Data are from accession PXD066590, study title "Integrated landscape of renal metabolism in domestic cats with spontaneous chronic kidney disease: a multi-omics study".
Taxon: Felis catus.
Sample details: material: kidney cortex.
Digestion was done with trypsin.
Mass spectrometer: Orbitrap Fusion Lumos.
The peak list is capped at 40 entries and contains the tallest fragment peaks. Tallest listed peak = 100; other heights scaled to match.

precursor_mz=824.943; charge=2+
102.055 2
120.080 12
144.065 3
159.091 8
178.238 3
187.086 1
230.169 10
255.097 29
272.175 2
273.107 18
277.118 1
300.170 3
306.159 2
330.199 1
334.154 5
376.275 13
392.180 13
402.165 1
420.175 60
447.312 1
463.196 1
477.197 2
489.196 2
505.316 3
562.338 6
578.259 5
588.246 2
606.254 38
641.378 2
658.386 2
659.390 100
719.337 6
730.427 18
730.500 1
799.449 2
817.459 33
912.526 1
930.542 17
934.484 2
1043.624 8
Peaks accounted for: imm E 102.055, imm F 120.080, b1 144.065, imm W 159.091, cleaved tag 230.169, b2-H2O 255.097, int. WL-CO 272.175, b2 273.107, int. EF 277.118, int. WL 300.170, int. FW-CO 306.159, int. FW 334.154, y1 376.275, a3 392.180, b3-H2O 402.165, b3 420.175, int. EFW 463.196, y2 505.316, y3 562.338, a4 578.259, b4-H2O 588.246, b4 606.254, y4-H2O 641.378, y4 659.390, b5 719.337, y5 730.427, y6-H2O 799.449, y6 817.459, y7-H2O 912.526, y7 930.542, y8 1043.624
First choice: [Acetyl]-TEFWLISAPGEK[TMT6plex]
Assignment confidence: 99%
Share of listed intensity explained: 96%
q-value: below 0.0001
From protein: V-type proton ATPase subunit C (ATP6V1C1, A0ABI7Y5Y2)
Position in protein: 2-13
Species: Felis catus
Measured neutral mass: 1647.871 Da
Residues the ladder does not order: none